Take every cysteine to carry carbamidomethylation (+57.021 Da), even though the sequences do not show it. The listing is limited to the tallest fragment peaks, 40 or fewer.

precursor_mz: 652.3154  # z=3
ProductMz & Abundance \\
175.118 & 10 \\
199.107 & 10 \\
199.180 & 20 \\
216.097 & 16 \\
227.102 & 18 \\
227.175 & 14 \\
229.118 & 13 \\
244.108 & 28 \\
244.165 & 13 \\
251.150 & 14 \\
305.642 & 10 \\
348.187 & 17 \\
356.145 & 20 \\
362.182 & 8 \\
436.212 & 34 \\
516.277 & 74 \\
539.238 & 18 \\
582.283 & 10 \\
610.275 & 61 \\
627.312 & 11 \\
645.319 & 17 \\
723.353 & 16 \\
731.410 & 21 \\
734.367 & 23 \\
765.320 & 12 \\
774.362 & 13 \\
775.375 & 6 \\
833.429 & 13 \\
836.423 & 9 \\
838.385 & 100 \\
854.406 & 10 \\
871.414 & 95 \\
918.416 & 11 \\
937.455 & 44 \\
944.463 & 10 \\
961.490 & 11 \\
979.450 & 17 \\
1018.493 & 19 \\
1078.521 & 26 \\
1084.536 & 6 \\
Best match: HLAGCAIDVFPEEPASNK [strong] or HIAGCAIDVFPEEPASNK [very weak]
Leucine and isoleucine cannot be told apart here.
Chemical formula: C85H131N23O28S; Share of listed intensity explained: 67%; Bonds covered: 11 of 17; Observed mass: 1953.924 Da
Labelled peaks, taking the likeliest candidate:
y3+ 348.187
y5+ 516.277
y6+ 645.319
y7+ 774.362
y8+ 871.414
y8++ 436.212
b2+ 251.150
b5+ 539.238
b6+ 610.275
b6++ 305.642
b7+ 723.353
b7++ 362.182
b8+ 838.385
b9+ 937.455
y6-H2O+ 627.312
b11-H2O++ 582.283
int(PE-CO) 199.107
int(PE) 227.102
int(ID) 229.118
int(PEE) 356.145

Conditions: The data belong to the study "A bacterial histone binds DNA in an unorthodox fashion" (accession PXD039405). Sample details: organism: Bdellovibrio bacteriovorus; material: cells; extract: whole cell extract; method: Q Exactive, HCD, 120 min gradient. enzyme=trypsin. Spectra were acquired by HCD fragmentation.